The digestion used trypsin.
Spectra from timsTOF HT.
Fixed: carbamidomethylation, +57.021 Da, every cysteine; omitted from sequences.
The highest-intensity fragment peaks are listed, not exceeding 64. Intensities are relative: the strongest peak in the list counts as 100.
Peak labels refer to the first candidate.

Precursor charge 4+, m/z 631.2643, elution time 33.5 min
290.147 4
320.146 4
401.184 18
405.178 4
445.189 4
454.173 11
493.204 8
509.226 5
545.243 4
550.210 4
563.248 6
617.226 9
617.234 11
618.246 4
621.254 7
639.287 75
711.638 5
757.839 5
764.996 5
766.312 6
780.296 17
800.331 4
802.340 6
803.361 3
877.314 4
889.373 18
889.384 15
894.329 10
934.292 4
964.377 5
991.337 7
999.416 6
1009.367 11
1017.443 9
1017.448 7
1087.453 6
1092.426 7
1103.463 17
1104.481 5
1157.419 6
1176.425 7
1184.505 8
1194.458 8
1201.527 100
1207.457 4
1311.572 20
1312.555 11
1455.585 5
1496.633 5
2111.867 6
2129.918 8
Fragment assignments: 290.147 y2 | 320.146 y5(2+) | 401.184 y10(3+) | 405.178 y3 | 445.189 y7(2+) | 454.173 int SHND | 509.226 y8(2+) | 563.248 int PSQSY | 639.287 y5 | 764.996 y19(3+) | 780.296 b6 | 802.340 y6 | 877.314 b7-NH3 | 889.384 y7 | 894.329 b7 | 1009.367 b8 | 1017.443 y8 | 1087.453 y9-NH3 | 1104.481 y9 | 1176.425 b10-NH3 | 1184.505 y10-NH3 | 1201.527 y10 | 1311.572 y11-H2O | 1312.555 y11-NH3 | 1496.633 y13-NH3 | 2111.867 y18-H2O | 2129.918 y18
Interpretation: NDYYSHNDPSQPSQSYPHDDR (99%)
Formula: C106H144N32O41 | Monoisotopic mass: 2521.0167 Da | Backbone bonds with an ion: 13 of 20 | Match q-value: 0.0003 | Precursor neutral mass: 2521.028 Da